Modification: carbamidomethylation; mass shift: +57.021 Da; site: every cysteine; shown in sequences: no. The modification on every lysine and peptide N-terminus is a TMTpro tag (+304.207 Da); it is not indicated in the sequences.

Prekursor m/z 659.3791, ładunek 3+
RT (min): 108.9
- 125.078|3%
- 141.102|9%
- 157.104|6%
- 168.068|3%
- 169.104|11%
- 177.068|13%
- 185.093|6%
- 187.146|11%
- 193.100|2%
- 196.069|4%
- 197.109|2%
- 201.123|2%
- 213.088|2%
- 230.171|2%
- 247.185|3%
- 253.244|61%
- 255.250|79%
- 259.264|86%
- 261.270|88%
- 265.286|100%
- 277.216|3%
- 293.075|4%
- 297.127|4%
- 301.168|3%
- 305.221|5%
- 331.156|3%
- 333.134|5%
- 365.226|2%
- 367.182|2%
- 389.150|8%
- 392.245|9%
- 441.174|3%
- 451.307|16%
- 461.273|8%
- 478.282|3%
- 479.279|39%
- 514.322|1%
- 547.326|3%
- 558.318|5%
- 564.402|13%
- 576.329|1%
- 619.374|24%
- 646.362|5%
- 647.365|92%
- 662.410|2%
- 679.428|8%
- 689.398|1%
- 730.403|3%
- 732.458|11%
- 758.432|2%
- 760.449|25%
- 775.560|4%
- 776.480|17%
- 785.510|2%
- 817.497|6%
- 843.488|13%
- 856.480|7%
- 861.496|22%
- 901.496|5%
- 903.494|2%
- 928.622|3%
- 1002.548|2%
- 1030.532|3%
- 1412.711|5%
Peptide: SSPAITLEN[Ammonia-loss]PDIK
Reliability: favoured, 75%
Other contenders: anything else (outside chance, 25%)
Precursor neutral mass: 1975.115 Da
Fragment ions:
- 125.078|3% <none>
- 141.102|9% <none>
- 157.104|6% <none>
- 168.068|3% <none>
- 169.104|11% <none>
- 177.068|13% <none>
- 185.093|6% <none>
- 187.146|11% <none>
- 193.100|2% <none>
- 196.069|4% <none>
- 197.109|2% <none>
- 201.123|2% <none>
- 213.088|2% <none>
- 230.171|2% <none>
- 247.185|3% <none>
- 253.244|61% <none>
- 255.250|79% <none>
- 259.264|86% <none>
- 261.270|88% <none>
- 265.286|100% <none>
- 277.216|3% <none>
- 293.075|4% <none>
- 297.127|4% <none>
- 301.168|3% <none>
- 305.221|5% <none>
- 331.156|3% <none>
- 333.134|5% <none>
- 365.226|2% <none>
- 367.182|2% <none>
- 389.150|8% <none>
- 392.245|9% <b1>
- 441.174|3% <none>
- 451.307|16% <none>
- 461.273|8% <none>
- 478.282|3% <none>
- 479.279|39% <b2>
- 514.322|1% <none>
- 547.326|3% <none>
- 558.318|5% <y7^2>
- 564.402|13% <y2>
- 576.329|1% <b3>
- 619.374|24% <a4>
- 646.362|5% <none>
- 647.365|92% <b4>
- 662.410|2% <none>
- 679.428|8% <y3>
- 689.398|1% <none>
- 730.403|3% <none>
- 732.458|11% <a5>
- 758.432|2% <none>
- 760.449|25% <b5>
- 775.560|4% <none>
- 776.480|17% <y4>
- 785.510|2% <none>
- 817.497|6% <none>
- 843.488|13% <b6-H2O>
- 856.480|7% <none>
- 861.496|22% <b6>
- 901.496|5% <none>
- 903.494|2% <none>
- 928.622|3% <none>
- 1002.548|2% <y6>
- 1030.532|3% <none>
- 1412.711|5% <b11>

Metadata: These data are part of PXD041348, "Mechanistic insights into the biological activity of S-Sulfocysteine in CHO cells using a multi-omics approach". The sample originates from Cricetulus griseus. Sample conditions: run type: fraction series; strain: CHO-K1 GS; material: cells; extract: tryptic peptides, high pH reversed-phase fraction; fraction: fraction 3. The proteins had been digested by trypsin. Spectrometer: timsTOF Pro.